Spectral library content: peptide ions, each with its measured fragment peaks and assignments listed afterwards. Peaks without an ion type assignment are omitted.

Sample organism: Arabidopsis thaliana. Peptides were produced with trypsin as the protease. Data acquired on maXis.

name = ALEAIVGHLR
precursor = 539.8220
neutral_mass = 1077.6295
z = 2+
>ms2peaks
(243.13,25.51) int LE
(294.16,7.54) int VGH
(296.16,7.60) b(3)-18
(308.17,7.65) int GHL
(314.17,48.54) b(3)
(341.22,10.13) int AIVG
(385.21,12.04) b(4)
(425.26,12.90) y(3)
(465.26,18.98) y(4)-17
(482.28,58.35) y(4)
(564.33,12.40) y(5)-17
(581.35,100.00) y(5)
(677.41,6.61) y(6)-17
(694.44,50.00) y(6)
(765.47,72.95) y(7)
(876.50,14.21) y(8)-18
(894.52,66.65) y(8)
$$$$
ID confidence: 99%

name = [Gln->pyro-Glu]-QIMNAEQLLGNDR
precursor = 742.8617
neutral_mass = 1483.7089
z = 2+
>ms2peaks
(246.09,17.97) int MN
(290.14,8.82) y(2)
(315.13,9.36) int NAE
(356.16,18.65) b(3)
(404.19,15.47) y(3)
(444.18,13.42) y(4)-17
(461.21,87.26) y(4)
(470.21,31.37) b(4)
(541.24,90.28) b(5)
(557.27,11.00) y(5)-17
(574.29,100.00) y(5)
(653.26,14.51) b(6)-17
(670.29,28.42) b(6)
(687.37,46.48) y(6)
(815.44,74.85) y(7)
(926.47,9.14) y(8)-18
(944.48,50.34) y(8)
(1015.51,26.22) y(9)
$$$$
ID confidence: 99%

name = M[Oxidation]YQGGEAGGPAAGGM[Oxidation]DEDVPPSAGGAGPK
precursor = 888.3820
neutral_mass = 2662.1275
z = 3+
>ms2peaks
(333.12,1.54) int AGGM[Oxidation]
(419.72,64.89) y(10)(2+)
(439.16,4.56) b(3)
(469.26,2.22) y(11)(2+)
(486.26,2.89) y(6)
(553.21,1.55) b(5)
(557.30,3.88) y(7)
(664.23,1.61) b(6)-18
(682.25,10.58) b(6)
(741.39,8.08) y(9)
(753.28,11.35) b(7)
(779.34,1.51) y(17)(2+)
(810.30,4.42) b(8)
(814.86,1.94) y(18)(2+)
(838.44,100.00) y(10)
(867.33,11.02) b(9)
(898.91,3.47) y(20)(2+)
(937.51,6.89) y(11)
(1035.42,13.23) b(11)
(1052.54,6.15) y(12)
(1088.44,3.41) b(12)-18
(1106.46,21.94) b(12)
(1113.00,1.44) y(26)(2+)
(1163.48,3.11) b(13)
(1807.68,1.46) b(19)-18
(1825.70,10.64) b(19)
$$$$
ID confidence: 99%